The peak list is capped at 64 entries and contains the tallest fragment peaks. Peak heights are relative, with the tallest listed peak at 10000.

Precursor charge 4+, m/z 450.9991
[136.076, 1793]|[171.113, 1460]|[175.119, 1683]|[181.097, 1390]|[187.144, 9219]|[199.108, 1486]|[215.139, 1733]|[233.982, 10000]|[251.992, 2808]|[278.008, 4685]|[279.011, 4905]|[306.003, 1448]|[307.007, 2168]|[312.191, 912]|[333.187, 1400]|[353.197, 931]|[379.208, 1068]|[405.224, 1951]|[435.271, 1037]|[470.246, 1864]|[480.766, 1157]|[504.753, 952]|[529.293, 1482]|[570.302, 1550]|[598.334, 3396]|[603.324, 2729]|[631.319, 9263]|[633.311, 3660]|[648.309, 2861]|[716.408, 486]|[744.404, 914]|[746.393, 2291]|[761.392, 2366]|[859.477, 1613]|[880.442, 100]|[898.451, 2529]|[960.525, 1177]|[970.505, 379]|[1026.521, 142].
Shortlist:
- RFTPEIPTLLYHGTR [high]
Mods: none | Calculated mass: 1799.9683 Da | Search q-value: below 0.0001 | From protein: Lymphocyte-specific helicase (Hells, Q60848) | Taxon: Mus musculus
Ion assignments: 136.076 = Y immonium, 175.119 = y1, 312.191 = int. IPT, 333.187 = y3, 353.197 = y9 3+, 405.224 = b3, 470.246 = y4, 480.766 = y8 2+, 529.293 = y9 2+, 603.324 = a5, 631.319 = b5, 633.311 = y5, 716.408 = a6, 744.404 = b6, 746.393 = y6, 859.477 = y7, 960.525 = y8

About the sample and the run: Organism of origin: Mus musculus. The study asks how the Xist-binding protein SPEN mediates gene silencing during X-chromosome loss of activity in mouse embryos and embryonic stem cells. Proteomics after GFP-trap pull-down from nuclear extracts was used to identify protein partners of SPEN's SPOC domain. Conditions of this sample: material: nuclear extract; extract: GFP-trap immunoprecipitate. The enzyme used for digestion was trypsin. The peptide ions were fragmented by HCD; the mass spectrometer was Q Exactive HF-X.